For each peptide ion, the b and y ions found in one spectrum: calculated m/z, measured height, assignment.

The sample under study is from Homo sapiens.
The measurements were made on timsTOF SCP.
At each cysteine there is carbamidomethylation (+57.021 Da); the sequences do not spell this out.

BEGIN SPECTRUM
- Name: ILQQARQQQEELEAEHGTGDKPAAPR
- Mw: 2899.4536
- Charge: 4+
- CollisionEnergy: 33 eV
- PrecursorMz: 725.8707
#m/z|intensidade|atribuição
355.234|71|b3
483.293|74|b4
483.778|100|b8^2
511.299|62|y5
547.807|84|b9^2
554.330|36|b5
612.328|81|b10^2
618.310|39|y12^2
639.394|82|y6
653.829|83|y13^2
676.849|63|b11^2
710.431|45|b6
718.350|80|y14^2
774.892|73|y15^2
811.442|55|y8
839.413|57|y16^2
912.490|36|y9
967.964|29|y18^2
969.511|28|y10
1096.022|33|y20^2
1106.570|47|y11
1394.192|6|y25^2
END SPECTRUM

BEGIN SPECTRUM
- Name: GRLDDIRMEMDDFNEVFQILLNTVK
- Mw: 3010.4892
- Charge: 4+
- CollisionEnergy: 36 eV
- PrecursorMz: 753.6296
#m/z|intensidade|atribuição
347.229|56|y3
461.272|75|y4
574.356|94|y5
670.352|49|b6
687.440|68|y6
724.319|91|b12^2
797.853|75|b13^2
800.524|100|y7
919.396|88|b15^2
1075.651|74|y9
END SPECTRUM

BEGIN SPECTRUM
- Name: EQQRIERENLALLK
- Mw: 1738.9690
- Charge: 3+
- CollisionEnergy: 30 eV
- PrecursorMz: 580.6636
#m/z|intensidade|atribuição
258.108|69|b2
260.197|100|y2
535.273|80|b8^2
648.836|90|b10^2
684.355|71|b11^2
740.897|85|b12^2
797.439|77|b13^2
END SPECTRUM

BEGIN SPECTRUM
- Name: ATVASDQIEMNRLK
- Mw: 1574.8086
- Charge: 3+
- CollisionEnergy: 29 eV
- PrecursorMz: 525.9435
#m/z|intensidade|atribuição
260.197|73|y2
416.298|70|y3
516.287|87|y8^2
530.341|18|y4
573.800|100|y9^2
652.835|88|y11^2
661.381|48|y5
702.369|93|y12^2
790.424|76|y6
1031.567|54|y8
1304.663|56|y11
END SPECTRUM

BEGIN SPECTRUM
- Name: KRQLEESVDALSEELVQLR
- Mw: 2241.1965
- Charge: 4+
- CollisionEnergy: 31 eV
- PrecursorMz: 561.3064
#m/z|intensidade|atribuição
392.719|100|b6^2
416.262|75|y3
487.269|58|y8^2
515.330|99|y4
526.346|88|b4
543.283|56|b9^2
578.801|86|b10^2
628.414|77|y5
743.381|67|b13^2
757.457|62|y6
784.431|37|b6
807.902|90|b14^2
871.463|75|b7
END SPECTRUM

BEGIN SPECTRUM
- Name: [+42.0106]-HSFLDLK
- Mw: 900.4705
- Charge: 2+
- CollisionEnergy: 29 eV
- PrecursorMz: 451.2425
#m/z|intensidade|atribuição
260.197|84|y2
267.109|94|b2
375.224|87|y3
414.177|100|b3
488.308|73|y4
527.261|8|b4
642.288|85|b5
722.408|81|y6
END SPECTRUM

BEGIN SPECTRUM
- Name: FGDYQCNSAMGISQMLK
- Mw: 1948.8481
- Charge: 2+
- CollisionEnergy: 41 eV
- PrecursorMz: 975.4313
#m/z|intensidade|atribuição
320.124|91|b3
483.187|92|b4
519.296|100|y4
606.328|95|y5
611.246|27|b5
776.433|86|y7
907.474|55|y8
978.511|67|y9
1065.543|47|y10
END SPECTRUM

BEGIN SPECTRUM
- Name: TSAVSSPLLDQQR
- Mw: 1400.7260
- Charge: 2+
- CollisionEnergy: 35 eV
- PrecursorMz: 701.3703
#m/z|intensidade|atribuição
260.124|37|b3
303.178|22|y2
359.193|45|b4
431.236|30|y3
446.225|16|b5
533.257|56|b6
546.263|23|y4
659.347|22|y5
743.393|13|b8
772.431|17|y6
869.484|100|y7
956.516|50|y8
1043.548|71|y9
1142.616|7|y10
1213.654|14|y11
END SPECTRUM

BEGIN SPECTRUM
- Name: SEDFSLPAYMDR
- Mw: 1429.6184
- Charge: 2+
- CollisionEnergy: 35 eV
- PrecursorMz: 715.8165
#m/z|intensidade|atribuição
217.082|68|b2
332.109|79|b3
421.186|89|y3
479.177|44|b4
566.209|23|b5
584.250|76|y4
655.287|46|y5
679.293|11|b6
752.340|100|y6
865.424|44|y7
952.456|56|y8
1099.524|44|y9
END SPECTRUM

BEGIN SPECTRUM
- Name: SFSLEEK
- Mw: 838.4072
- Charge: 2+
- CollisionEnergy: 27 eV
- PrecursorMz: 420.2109
#m/z|intensidade|atribuição
235.108|12|b2
276.155|27|y2
322.140|8|b3
405.198|10|y3
518.282|7|y4
605.314|100|y5
752.383|11|y6
END SPECTRUM

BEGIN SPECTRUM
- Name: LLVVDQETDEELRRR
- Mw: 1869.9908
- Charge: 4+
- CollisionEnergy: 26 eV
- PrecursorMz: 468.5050
#m/z|intensidade|atribuição
227.175|34|b2
300.706|43|y4^2
326.244|25|b3
331.220|46|y2
429.749|51|y6^2
487.262|42|y7^2
537.786|51|y8^2
540.339|37|b5
600.405|23|y4
602.307|67|y9^2
666.337|59|y10^2
723.850|100|y11^2
773.384|80|y12^2
797.440|31|b7
858.490|20|y6
898.488|34|b8
END SPECTRUM

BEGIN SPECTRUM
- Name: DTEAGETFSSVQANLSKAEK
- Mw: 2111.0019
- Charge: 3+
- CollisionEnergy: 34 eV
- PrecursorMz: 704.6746
#m/z|intensidade|atribuição
217.082|17|b2
346.124|54|b3
347.193|52|y3
417.162|61|b4
474.183|52|b5
562.320|44|y5
631.341|37|y12^2
675.404|32|y6
704.875|61|y13^2
755.399|65|y14^2
789.446|54|y7
819.920|44|y15^2
848.431|60|y16^2
851.342|36|b8
860.484|34|y8
883.950|69|y17^2
948.471|100|y18^2
988.542|28|y9
END SPECTRUM

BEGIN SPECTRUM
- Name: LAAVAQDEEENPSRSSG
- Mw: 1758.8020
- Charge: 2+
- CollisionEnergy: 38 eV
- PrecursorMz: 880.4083
#m/z|intensidade|atribuição
256.166|81|b3
355.234|100|b4
406.204|71|y4
426.271|91|b5
554.330|65|b6
590.289|59|y6
669.357|59|b7
704.332|87|y7
798.399|93|b8
833.375|9|y8
927.442|68|b9
962.417|88|y9
1091.460|37|y10
1170.527|49|b11
1334.546|78|y12
1405.583|49|y13
END SPECTRUM

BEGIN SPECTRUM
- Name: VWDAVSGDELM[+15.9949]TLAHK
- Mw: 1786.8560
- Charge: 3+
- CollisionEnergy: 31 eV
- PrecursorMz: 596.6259
#m/z|intensidade|atribuição
284.172|80|y2
286.155|53|b2
355.209|87|y3
401.182|42|b3
468.293|73|y4
472.219|31|b4
537.268|76|y9^2
565.779|80|y10^2
569.341|47|y5
571.287|36|b5
609.295|100|y11^2
658.320|78|b6
658.829|63|y12^2
694.348|46|y13^2
715.341|52|b7
716.376|57|y6
751.861|32|y14^2
829.460|54|y7
830.368|60|b8
844.901|57|y15^2
958.503|43|y8
1072.495|60|b10
1073.530|64|y9
1130.551|22|y10
1217.583|32|y11
END SPECTRUM